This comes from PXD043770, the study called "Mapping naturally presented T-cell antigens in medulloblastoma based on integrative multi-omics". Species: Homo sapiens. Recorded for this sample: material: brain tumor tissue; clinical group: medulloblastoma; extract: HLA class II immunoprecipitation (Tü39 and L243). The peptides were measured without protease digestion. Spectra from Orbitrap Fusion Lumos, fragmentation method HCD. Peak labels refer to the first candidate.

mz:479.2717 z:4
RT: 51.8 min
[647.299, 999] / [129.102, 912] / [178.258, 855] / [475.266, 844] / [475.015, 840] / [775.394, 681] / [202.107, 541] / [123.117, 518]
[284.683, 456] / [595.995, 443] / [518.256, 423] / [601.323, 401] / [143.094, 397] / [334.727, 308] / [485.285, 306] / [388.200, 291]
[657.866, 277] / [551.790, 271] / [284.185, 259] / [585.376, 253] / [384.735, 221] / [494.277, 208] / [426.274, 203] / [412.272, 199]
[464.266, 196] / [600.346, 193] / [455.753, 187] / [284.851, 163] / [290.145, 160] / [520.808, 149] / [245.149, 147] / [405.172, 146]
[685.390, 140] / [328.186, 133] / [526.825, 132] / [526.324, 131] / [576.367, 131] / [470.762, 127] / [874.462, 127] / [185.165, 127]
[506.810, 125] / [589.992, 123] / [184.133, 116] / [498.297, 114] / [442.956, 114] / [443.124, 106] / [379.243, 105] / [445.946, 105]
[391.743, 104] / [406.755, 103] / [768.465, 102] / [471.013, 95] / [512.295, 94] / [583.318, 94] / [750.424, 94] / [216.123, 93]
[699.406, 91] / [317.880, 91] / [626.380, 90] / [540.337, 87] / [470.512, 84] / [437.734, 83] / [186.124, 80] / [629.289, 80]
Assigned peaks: 290.145 y(2)+ +RD, 405.172 y(3)+ +D, 518.256 y(4)+ +L, 647.299 y(5)+ +E, 775.394 y(6)+ +K, 388.200 y(6)++, 874.462 y(7)+ +V, 437.734 y(7)++, 494.277 y(8)++ +L, 551.790 y(9)++ +D, 601.323 y(10)++ +V, 657.866 y(11)++ +I, 750.424 y(13)++ +GK, 595.995 y(16)+++ +GTQ, 186.124 b(2)+ +KG, 600.346 b(6)+, 406.755 b(8)++ +IV, 464.266 b(9)++ +D, 520.808 b(10)++ +L, 629.289 y(5)-H2O+, 583.318 b(6)-NH3+, 455.753 b(9)-NH3++, 512.295 b(10)-NH3++, 475.015 precursor-NH3++++, 328.186 int IVD, 475.266 precursor-NH3++++ M+1
Best match: KGTQGKIVDLVKELDRD
Match probability: 99%
Chemical formula: C82H144N24O28; Precursor mass error: -0.3 ppm; Share of listed intensity explained: 48%; Bond coverage: 13 of 16; Residues the ladder does not order: T3-Q4, G5-K6, R16-D17